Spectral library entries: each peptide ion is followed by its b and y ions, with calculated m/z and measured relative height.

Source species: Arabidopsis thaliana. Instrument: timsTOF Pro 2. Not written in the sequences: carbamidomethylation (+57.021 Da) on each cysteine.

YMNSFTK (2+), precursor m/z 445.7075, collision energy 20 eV
248.160  5 "y2"
295.111  9 "b2"
395.229  10 "y3"
409.154  4 "b3"
482.261  23 "y4"
496.186  5 "b4"
596.304  100 "y5"
643.254  3 "b5"
727.344  68 "y6"
744.302  3 "b6"

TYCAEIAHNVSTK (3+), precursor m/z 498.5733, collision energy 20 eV
265.118  12 "b2"
378.704  43 "y7(2+)"
535.285  57 "y10(2+)"
548.304  24 "y5"
615.301  100 "y11(2+)"
685.363  32 "y6"
696.832  68 "y12(2+)"
756.400  32 "y7"
998.527  26 "y9"
1069.564  10 "y10"

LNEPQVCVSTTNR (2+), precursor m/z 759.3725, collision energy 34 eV
228.134  85 "b2"
357.177  33 "b3"
491.257  84 "y4"
578.289  47 "y5"
582.288  100 "b5"
677.358  30 "y6"
681.357  65 "b6"
837.388  40 "y7"
1064.515  42 "y9"
1161.568  84 "y10"

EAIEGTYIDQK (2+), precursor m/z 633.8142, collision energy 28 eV
314.171  64 "b3"
390.198  19 "y3"
503.282  100 "y4"
666.346  25 "y5"
767.393  46 "y6"
824.415  85 "y7"
953.457  49 "y8"
992.457  61 "b9"
1066.542  57 "y9"

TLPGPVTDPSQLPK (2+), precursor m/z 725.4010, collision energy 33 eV
244.166  71 "y2"
669.393  34 "y6"
784.420  54 "y7"
885.468  39 "y8"
1081.589  40 "y10"
1138.610  33 "y11"
1235.663  100 "y12"

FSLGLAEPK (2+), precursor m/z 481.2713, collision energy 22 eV
444.245  60 "y4"
557.329  100 "y5"
614.351  80 "y6"
718.377  93 "b7"
727.435  60 "y7"
814.467  61 "y8"

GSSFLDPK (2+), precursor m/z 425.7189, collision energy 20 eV
244.166  68 "y2"
359.193  62 "y3"
472.277  70 "y4"
619.345  100 "y5"
706.377  66 "y6"

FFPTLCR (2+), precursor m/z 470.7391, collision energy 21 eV
295.144  31 "b2"
448.234  17 "y3"
549.281  51 "y4"
646.334  100 "y5"
793.403  67 "y6"

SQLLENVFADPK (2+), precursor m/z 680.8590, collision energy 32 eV
216.098  88 "b2"
329.182  94 "b3"
577.298  100 "y5"
676.366  10 "y6"
685.352  47 "b6"
790.409  42 "y7"
919.452  22 "y8"
1002.525  38 "b9"
1032.536  63 "y9"
1145.620  57 "y10"

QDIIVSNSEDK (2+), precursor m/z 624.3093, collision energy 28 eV
357.177  86 "b3"
470.261  100 "b4"
592.257  36 "y5"
679.289  97 "y6"
778.358  77 "y7"
891.442  85 "y8"
1004.526  96 "y9"
1119.553  23 "y10"